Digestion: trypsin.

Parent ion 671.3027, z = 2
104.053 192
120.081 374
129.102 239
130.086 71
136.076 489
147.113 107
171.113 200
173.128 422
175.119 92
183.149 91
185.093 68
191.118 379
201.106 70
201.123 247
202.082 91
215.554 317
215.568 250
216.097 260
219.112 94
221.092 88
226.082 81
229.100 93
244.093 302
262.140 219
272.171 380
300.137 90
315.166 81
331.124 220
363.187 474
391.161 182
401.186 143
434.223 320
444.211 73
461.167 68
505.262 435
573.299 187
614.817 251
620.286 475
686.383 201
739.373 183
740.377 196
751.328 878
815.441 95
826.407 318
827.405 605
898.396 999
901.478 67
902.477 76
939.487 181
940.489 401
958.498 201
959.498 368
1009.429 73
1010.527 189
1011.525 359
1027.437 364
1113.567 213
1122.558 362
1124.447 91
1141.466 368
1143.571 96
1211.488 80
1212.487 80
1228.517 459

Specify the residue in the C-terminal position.
K, lysine.

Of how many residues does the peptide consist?
Length: 12 residues.

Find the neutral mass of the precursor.
1340.591 Da; that is (m/z − 1.00728) times 2.

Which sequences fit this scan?
#1 LSNEFMDAATDK, probability 0.99

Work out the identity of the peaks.
| m/z | ion |
|---|---|
| 898.396 | y8 |
| 751.328 | y7 |
| 620.286 | y6 |
| 363.187 | y3 |
| 1228.517 | y11 |
| 505.262 | y5 |
| 173.128 | a2 |
| 120.081 | Imm-F |
| 1027.437 | y9 |
| 434.223 | y4 |
| 244.093 | int NE |
| 216.097 | int NE-28 |
| 201.123 | b2 |
| 129.102 | y1-18 |
| 331.124 | int SNE |
| 262.140 | y2 |
| 104.053 | Imm-M |
| 391.161 | int NEF |
| 147.113 | y1 |
| 1124.447 | y10-17 |
| 202.082 | int SN |
| 226.082 | int NE-18 |
| 315.166 | b3 |
| 1212.487 | y11-17+i |
| 1211.488 | y11-17 |
| 444.211 | b4 |
| 1009.429 | y9-18 |
| 130.086 | y1-17 |

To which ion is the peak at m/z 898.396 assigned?
m/z 898.396 is due to y8, that is, the last 8 residues (FMDAATDK), charge 1+.

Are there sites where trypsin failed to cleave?
No.